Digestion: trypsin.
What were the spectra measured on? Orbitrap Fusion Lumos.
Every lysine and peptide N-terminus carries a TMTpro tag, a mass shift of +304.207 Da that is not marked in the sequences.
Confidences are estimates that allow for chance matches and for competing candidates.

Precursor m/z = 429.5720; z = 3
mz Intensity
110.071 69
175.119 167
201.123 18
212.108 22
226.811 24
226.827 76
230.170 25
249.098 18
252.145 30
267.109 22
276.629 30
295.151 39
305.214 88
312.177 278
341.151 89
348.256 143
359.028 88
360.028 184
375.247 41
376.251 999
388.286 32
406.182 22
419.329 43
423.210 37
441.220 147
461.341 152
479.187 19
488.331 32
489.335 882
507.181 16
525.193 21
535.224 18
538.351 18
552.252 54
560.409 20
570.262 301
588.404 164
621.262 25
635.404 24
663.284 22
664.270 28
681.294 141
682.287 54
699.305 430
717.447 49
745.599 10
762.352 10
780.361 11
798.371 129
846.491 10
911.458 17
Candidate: AIVEEEHR
Posterior probability: 0.99
Mods: only the fixed ones
Calculated mass: 1285.6951 Da
Matched intensity: 84%
Bonds covered: 7 of 7
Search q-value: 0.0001
Measured neutral mass: 1285.694 Da
Fragment assignments: {"110.07": "imm. H", "175.12": "y1", "212.11": "y3-H2O++", "249.10": "int EH-H2O", "267.11": "int EH", "276.63": "y4-H2O++", "295.15": "y2-NH3", "305.21": "whole tag", "312.18": "y2", "341.15": "y5-H2O++", "348.26": "a1", "376.25": "b1", "423.21": "y3-H2O", "441.22": "y3", "461.34": "a2", "489.34": "b2", "525.19": "int EEEH", "552.25": "y4-H2O", "560.41": "a3", "570.26": "y4", "588.40": "b3", "681.29": "y5-H2O", "699.31": "y5", "717.45": "b4", "780.36": "y6-H2O", "798.37": "y6", "846.49": "b5", "911.46": "y7"}